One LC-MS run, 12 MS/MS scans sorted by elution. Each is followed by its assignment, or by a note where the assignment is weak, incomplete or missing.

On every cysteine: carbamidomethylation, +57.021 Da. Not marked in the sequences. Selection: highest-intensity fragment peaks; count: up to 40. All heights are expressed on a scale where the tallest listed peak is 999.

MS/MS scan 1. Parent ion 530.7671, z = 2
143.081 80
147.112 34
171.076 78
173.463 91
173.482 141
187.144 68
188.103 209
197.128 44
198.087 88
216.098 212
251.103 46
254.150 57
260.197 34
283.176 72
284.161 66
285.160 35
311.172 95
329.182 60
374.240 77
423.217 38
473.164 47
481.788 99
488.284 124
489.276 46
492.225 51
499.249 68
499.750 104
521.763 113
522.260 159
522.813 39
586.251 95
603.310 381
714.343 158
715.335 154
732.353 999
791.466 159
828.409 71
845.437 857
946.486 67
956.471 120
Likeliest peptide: NTLEDNNIK (very high)
Chemical formula: C43H73N13O18
Calculated mass: 1059.5197 Da
Explained intensity: 69%
Protein's organism: Schizosaccharomyces japonicus
Order taken from the database: none
Ions assigned: 147.112 y(1), 188.103 a(2), 198.087 b(2)-H2O, 216.098 b(2), 260.197 y(2), 311.172 b(3)-H2O, 329.182 b(3), 374.240 y(3), 423.217 y(7)^2, 473.164 int EDNN, 488.284 y(4), 521.763 precursor-H2O^2, 522.260 precursor-NH3^2, 603.310 y(5), 714.343 y(6)-H2O, 732.353 y(6), 828.409 y(7)-NH3, 845.437 y(7), 946.486 y(8)

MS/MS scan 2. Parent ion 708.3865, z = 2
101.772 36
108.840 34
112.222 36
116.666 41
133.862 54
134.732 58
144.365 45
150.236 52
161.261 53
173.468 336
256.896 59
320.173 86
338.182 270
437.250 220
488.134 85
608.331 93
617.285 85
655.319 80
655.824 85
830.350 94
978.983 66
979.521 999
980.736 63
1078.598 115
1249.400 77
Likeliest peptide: LSHVPLHQDIEK (high)
Chemical formula: C63H102N18O19
Calculated mass: 1414.7569 Da
Explained intensity: 55%
Protein's organism: Schizosaccharomyces japonicus
Order taken from the database: L1-S2, P5-K12
Ions assigned: 320.173 b(3)-H2O, 338.182 b(3), 437.250 b(4), 608.331 y(10)^2, 979.521 y(8), 1078.598 y(9)

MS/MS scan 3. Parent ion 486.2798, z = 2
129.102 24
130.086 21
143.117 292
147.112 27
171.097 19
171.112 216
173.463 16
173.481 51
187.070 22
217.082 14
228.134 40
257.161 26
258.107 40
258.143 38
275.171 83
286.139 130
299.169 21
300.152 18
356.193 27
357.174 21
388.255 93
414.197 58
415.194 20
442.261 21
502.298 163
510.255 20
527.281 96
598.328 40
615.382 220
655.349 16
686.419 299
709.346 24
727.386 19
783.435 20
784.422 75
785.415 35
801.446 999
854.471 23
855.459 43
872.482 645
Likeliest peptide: VADALNLQK (very high)
Chemical formula: C42H74N12O14
Calculated mass: 970.5447 Da
Explained intensity: 90%
Protein's organism: Schizosaccharomyces japonicus
Order taken from the database: none
Ions assigned: 129.102 y(1)-H2O, 130.086 y(1)-NH3, 143.117 a(2), 147.112 y(1), 171.112 b(2), 187.070 int AD, 228.134 int LN, 257.161 y(2)-H2O, 258.107 int ADA, 258.143 a(3), 275.171 y(2), 286.139 b(3), 299.169 int ALN, 300.152 int DAL, 356.193 int NLQ, 357.174 b(4), 388.255 y(3), 414.197 int DALN, 502.298 y(4), 615.382 y(5), 686.419 y(6), 783.435 y(7)-H2O, 784.422 y(7)-NH3, 801.446 y(7), 854.471 y(8)-H2O, 855.459 y(8)-NH3, 872.482 y(8)

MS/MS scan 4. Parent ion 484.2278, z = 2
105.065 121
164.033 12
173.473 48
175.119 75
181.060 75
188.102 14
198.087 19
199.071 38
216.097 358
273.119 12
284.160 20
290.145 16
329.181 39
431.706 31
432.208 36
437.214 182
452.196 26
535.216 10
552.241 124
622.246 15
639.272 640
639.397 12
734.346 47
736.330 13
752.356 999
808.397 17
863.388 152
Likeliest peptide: SQLSDFDR (very high)
Chemical formula: C40H62N12O16
Calculated mass: 966.4407 Da
Explained intensity: 88%
Protein's organism: Schizosaccharomyces japonicus
Order taken from the database: S1-Q2
Ions assigned: 175.119 y(1), 188.102 a(2), 198.087 b(2)-H2O, 199.071 b(2)-NH3, 216.097 b(2), 273.119 y(2)-NH3, 290.145 y(2), 329.181 b(3), 431.706 y(7)-H2O^2, 437.214 y(3), 535.216 y(4)-NH3, 552.241 y(4), 622.246 y(5)-NH3, 639.272 y(5), 734.346 y(6)-H2O, 752.356 y(6), 863.388 y(7)-NH3

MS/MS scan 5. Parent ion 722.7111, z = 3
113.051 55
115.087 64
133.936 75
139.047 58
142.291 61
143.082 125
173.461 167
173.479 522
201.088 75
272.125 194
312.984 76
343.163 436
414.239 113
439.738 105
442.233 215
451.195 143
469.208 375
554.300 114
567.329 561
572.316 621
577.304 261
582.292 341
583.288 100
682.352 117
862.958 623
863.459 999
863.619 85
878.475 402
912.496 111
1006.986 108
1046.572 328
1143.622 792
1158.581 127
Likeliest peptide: AAEAVPAGQDLPPAPVDPSVHK (high)
Chemical formula: C96H152N26O31
Calculated mass: 2165.1117 Da
Explained intensity: 80%
Protein's organism: Schizosaccharomyces japonicus
Order taken from the database: P6-L11, P13-A14, P15-V16, P18-K22
Ions assigned: 115.087 a(2), 143.082 b(2), 201.088 int AE, 272.125 b(3), 343.163 b(4), 414.239 a(5), 439.738 y(8)^2, 442.233 b(5), 469.208 int PAGQD, 567.329 y(5), 572.316 y(11)^2, 577.304 int PPAPVD, 582.292 int PAGQDL, 682.352 y(6), 862.958 y(17)^2, 863.459 y(17)^2 isotope, 878.475 y(8), 912.496 y(18)^2, 1046.572 y(10), 1143.622 y(11)

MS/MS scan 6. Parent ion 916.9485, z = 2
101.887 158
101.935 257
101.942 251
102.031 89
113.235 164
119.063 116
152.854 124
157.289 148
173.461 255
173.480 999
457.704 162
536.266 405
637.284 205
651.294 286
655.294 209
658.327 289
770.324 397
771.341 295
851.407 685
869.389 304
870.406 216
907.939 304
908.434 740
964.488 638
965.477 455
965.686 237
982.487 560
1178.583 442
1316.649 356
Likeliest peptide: SSELTHDVISLDSSQSK (high)
Chemical formula: C75H125N21O32
Calculated mass: 1831.8800 Da
Explained intensity: 56%
Protein's organism: Schizosaccharomyces japonicus
Order taken from the database: S1-T5, S10-L11, S13-K17
Ions assigned: 536.266 y(5), 637.284 b(6)-H2O, 651.294 y(6), 655.294 b(6), 658.327 y(12)^2, 770.324 b(7), 851.407 y(8), 869.389 b(8), 907.939 precursor-H2O^2, 908.434 precursor-NH3^2, 964.488 y(9), 982.487 b(9), 1178.583 y(11)

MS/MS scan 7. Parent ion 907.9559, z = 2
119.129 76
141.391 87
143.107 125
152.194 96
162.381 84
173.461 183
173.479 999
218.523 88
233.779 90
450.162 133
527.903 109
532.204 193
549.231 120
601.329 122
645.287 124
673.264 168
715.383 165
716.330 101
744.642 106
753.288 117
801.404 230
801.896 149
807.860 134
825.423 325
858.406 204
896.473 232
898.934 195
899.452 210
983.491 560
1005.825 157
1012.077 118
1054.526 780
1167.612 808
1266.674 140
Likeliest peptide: VNGDYVLASAHSSELPR (very high)
Chemical formula: C78H123N23O27
Calculated mass: 1813.8959 Da
Explained intensity: 53%
Protein's organism: Schizosaccharomyces japonicus
Order taken from the database: V1-N2, G3-D4, H11-S12, S13-R17
Ions assigned: 450.162 int NGDY, 532.204 b(5)-NH3, 549.231 b(5), 601.329 y(5), 715.383 y(13)^2, 801.404 y(15)^2, 825.423 y(7), 896.473 y(8), 899.452 precursor-NH3^2, 983.491 y(9), 1054.526 y(10), 1167.612 y(11), 1266.674 y(12)

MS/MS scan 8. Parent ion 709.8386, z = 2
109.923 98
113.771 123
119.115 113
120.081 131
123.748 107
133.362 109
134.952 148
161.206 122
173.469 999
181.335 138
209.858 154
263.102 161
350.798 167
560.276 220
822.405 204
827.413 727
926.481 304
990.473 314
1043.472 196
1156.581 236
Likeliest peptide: FDETVYTSTIDK (high)
Chemical formula: C63H95N13O24
Calculated mass: 1417.6613 Da
Explained intensity: 33%
Protein's organism: Schizosaccharomyces japonicus
Order taken from the database: F1-D2, E3-T4, Y6-K12
Ions assigned: 120.081 Imm-F, 263.102 b(2), 827.413 y(7), 926.481 y(8), 1156.581 y(10)

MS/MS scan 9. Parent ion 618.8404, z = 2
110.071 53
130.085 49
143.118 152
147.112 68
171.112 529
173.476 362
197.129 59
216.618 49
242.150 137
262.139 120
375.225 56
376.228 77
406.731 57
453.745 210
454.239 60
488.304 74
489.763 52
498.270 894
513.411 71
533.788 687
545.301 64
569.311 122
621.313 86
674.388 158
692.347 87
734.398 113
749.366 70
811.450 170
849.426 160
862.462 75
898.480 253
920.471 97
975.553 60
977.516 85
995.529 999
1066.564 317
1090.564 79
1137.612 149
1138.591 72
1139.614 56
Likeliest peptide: VAAPSHWLLDK (very high)
Chemical formula: C58H89N15O15
Calculated mass: 1235.6663 Da
Explained intensity: 79%
Protein's organism: Schizosaccharomyces japonicus
Order taken from the database: none
Ions assigned: 110.071 Imm-H, 130.085 y(1)-NH3, 143.118 a(2), 147.112 y(1), 171.112 b(2), 242.150 b(3), 262.139 y(2), 375.225 y(3), 488.304 y(4), 489.763 y(8)-NH3^2, 498.270 y(8)^2, 533.788 y(9)^2, 569.311 y(10)^2, 621.313 int PSHWL, 674.388 y(5), 734.398 int PSHWLL, 749.366 b(7), 811.450 y(6), 862.462 b(8), 898.480 y(7), 975.553 b(9), 977.516 y(8)-H2O, 995.529 y(8), 1066.564 y(9), 1090.564 b(10), 1137.612 y(10)

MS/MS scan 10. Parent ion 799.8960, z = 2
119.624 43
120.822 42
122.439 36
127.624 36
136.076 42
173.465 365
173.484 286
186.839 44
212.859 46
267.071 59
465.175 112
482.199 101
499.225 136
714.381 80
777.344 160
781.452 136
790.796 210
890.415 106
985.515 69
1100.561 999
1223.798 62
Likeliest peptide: AANNQPLLAEDEWK (low)
Ions assigned: 482.199 b(5)-NH3, 499.225 b(5), 777.344 y(6), 890.415 y(7), 985.515 y(8)-H2O, 1100.561 y(9)

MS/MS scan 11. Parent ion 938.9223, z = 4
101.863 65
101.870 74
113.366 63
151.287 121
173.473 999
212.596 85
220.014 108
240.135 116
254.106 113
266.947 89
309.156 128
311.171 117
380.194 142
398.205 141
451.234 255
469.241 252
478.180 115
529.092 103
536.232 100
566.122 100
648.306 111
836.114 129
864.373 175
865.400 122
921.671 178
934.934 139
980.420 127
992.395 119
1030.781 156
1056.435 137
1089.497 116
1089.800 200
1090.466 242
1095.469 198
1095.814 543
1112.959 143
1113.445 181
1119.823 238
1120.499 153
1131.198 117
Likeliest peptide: APAASAPVTTANSFELLEEQDHDAGNHDSEGNSSQR (low)
Ions assigned: 240.135 b(3), 311.171 b(4), 380.194 b(5)-H2O, 398.205 b(5), 451.234 b(6)-H2O, 469.241 b(6), 648.306 y(6), 864.373 y(8), 1095.469 y(30)^3, 1112.959 y(20)^2

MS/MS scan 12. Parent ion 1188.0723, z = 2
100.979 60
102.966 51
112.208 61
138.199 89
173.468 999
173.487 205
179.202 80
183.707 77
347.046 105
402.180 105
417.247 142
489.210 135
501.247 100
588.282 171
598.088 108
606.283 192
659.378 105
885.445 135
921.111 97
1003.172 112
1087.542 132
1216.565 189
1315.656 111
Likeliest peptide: GAGVSFSPVEEVENNEAEIELR (high)
Chemical formula: C101H159N27O39
Calculated mass: 2374.1288 Da
Explained intensity: 36%
Protein's organism: Schizosaccharomyces japonicus
Order taken from the database: G1-S7, P8-E11, N14-A17, E18-I19, E20-R22
Ions assigned: 417.247 y(3), 501.247 b(6)-H2O, 588.282 b(7)-H2O, 606.283 b(7), 659.378 y(5), 885.445 y(15)^2, 1087.542 y(9), 1216.565 y(10), 1315.656 y(11)

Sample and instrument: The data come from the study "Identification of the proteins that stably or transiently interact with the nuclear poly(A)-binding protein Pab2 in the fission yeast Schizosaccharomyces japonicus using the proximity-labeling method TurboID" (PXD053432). The sample was sourced from Schizosaccharomyces japonicus. Experimental condition: material: vegetative cells; genotype: parental strain (untagged); treatment: no bait (parental control); extract: streptavidin enrichment of biotinylated proteins. The protease used was trypsin. Acquisition: HCD on Orbitrap Fusion.